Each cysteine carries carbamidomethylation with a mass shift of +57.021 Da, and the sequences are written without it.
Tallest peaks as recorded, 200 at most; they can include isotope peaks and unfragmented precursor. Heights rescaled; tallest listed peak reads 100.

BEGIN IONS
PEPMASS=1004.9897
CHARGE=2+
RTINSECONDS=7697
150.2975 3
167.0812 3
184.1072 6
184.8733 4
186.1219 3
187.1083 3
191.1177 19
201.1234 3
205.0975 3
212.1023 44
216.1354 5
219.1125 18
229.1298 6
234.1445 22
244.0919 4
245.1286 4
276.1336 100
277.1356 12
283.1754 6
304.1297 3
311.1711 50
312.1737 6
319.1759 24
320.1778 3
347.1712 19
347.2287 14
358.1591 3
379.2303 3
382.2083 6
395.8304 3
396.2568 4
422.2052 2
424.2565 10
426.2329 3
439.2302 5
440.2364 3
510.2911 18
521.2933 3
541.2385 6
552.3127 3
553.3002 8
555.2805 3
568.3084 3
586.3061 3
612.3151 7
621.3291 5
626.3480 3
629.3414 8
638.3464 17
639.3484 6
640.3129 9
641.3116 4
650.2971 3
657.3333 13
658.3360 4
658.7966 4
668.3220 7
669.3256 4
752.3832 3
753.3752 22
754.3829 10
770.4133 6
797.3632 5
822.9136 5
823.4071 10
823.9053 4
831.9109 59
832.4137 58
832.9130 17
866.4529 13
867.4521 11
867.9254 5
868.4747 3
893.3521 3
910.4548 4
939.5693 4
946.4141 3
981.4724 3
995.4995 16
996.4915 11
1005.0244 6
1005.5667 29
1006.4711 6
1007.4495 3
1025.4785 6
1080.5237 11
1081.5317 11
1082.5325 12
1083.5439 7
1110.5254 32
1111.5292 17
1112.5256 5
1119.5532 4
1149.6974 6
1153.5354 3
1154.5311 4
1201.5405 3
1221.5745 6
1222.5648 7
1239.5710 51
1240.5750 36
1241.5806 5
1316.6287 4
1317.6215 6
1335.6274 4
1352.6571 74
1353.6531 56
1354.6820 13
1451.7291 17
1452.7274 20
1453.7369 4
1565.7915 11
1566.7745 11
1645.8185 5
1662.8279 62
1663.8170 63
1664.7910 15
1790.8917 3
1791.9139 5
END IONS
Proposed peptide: AFGAPNVLEDEIDQYLSK, probability 99%
Mods: none
Chemical formula: C90H137N21O31
Monoisotopic mass: 2007.9789 Da
Matched intensity: 78%
Bond coverage: 14 of 17
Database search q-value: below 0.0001
Measured neutral mass: 2007.965 Da
Residues whose order the peaks leave open: A1-F2, P5-N6, S17-K18
Ions assigned: 234.14 = y2+ | 347.23 = y3+ | 510.29 = y4+ | 638.35 = y5+ | 753.38 = y6+ | 866.45 = y7+ | 995.50 = y8+ | 1110.53 = y9+ | 1239.57 = y10+ | 1352.66 = y11+ | 1451.73 = y12+ | 1662.83 = y14+ | 831.91 = y14++ | 1790.89 = y16+ | 219.11 = b2+ | 276.13 = b3+ | 347.17 = b4+ | 657.33 = b7+ | 770.41 = b8+ | 216.14 = y2-H2O+ | 621.33 = y5-NH3+ | 1221.57 = y10-H2O+ | 1335.63 = y11-NH3+ | 668.32 = y11-NH3++ | 822.91 = y14-H2O++ | 823.41 = y14-NH3++ | 541.24 = b6-NH3+ | 640.31 = b7-NH3+ | 191.12 = a2+ | 319.18 = a4+ | 629.34 = a7+ | 184.11 = internal PN-CO | 201.12 = internal LS | 205.10 = internal FG | 212.10 = internal PN | 244.09 = internal DQ | 311.17 = internal PNV | 358.16 = internal LED | 382.21 = internal APNV | 424.26 = internal PNVL | 553.30 = internal PNVLE | 277.14 = b3+ isotope | 312.17 = internal PNV isotope | 320.18 = a4+ isotope | 639.35 = y5+ isotope | 641.31 = b7-NH3+ isotope | 658.34 = b7+ isotope | 754.38 = y6+ isotope | 823.91 = y14-NH3++ isotope | 832.41 = y14++ isotope | 832.91 = y14++ 2nd isotope | 867.45 = y7+ isotope | 1111.53 = y9+ isotope | 1112.53 = y9+ 2nd isotope | 1240.58 = y10+ isotope | 1241.58 = y10+ 2nd isotope | 1353.65 = y11+ isotope | 1452.73 = y12+ isotope | 1453.74 = y12+ 2nd isotope | 1663.82 = y14+ isotope

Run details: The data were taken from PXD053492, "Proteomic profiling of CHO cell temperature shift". Sample origin: Cricetulus griseus. Conditions of this sample: strain: CHO-K1 (monoclonal antibody producing); material: cells; medium: SFM-II; treatment: temperature shift to 31 °C. Digestion was done with trypsin. The spectra come from Orbitrap Eclipse, and fragmentation was by HCD.